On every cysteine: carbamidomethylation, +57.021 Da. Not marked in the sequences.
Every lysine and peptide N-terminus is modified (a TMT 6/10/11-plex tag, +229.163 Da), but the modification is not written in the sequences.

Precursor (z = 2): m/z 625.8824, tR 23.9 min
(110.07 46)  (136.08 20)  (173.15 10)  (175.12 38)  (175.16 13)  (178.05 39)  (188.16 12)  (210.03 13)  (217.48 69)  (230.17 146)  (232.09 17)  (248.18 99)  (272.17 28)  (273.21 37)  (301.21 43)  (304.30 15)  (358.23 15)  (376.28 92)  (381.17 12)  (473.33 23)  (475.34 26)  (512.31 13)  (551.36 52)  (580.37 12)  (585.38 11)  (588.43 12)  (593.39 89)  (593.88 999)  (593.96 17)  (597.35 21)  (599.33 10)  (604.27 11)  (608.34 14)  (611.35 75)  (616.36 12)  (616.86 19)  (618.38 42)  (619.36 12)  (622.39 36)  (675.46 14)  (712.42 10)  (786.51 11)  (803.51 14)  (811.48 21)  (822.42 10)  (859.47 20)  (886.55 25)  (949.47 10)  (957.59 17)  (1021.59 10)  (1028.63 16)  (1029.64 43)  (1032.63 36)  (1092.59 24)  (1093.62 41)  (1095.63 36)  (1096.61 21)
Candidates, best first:
1. AM[Oxidation]QSLVK, probability 90%
Mods: oxidation on M2
Precursor mass error: +2.6 ppm
Share of listed intensity explained: 54%
Bond coverage: 6 of 6
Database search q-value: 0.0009
Precursor neutral mass: 1249.750 Da
Residues the ladder does not order: none
Assignments: 230.17 -> tag ion | 273.21 -> a1 | 301.21 -> b1 | 376.28 -> y1 | 475.34 -> y2 | 588.43 -> y3 | 593.88 -> precursor-64^2 | 599.33 -> b4-64 | 675.46 -> y4 | 712.42 -> b5-64 | 803.51 -> y5 | 811.48 -> b6-64

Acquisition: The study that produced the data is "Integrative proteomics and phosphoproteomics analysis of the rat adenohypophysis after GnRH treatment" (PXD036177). The sample was sourced from Rattus norvegicus. Recorded for this sample: material: adenohypophysis; multiplexed conditions: negative control and GnRH (gonadorelin) treated. Proteins were digested with trypsin. Acquisition: HCD on Q Exactive HF.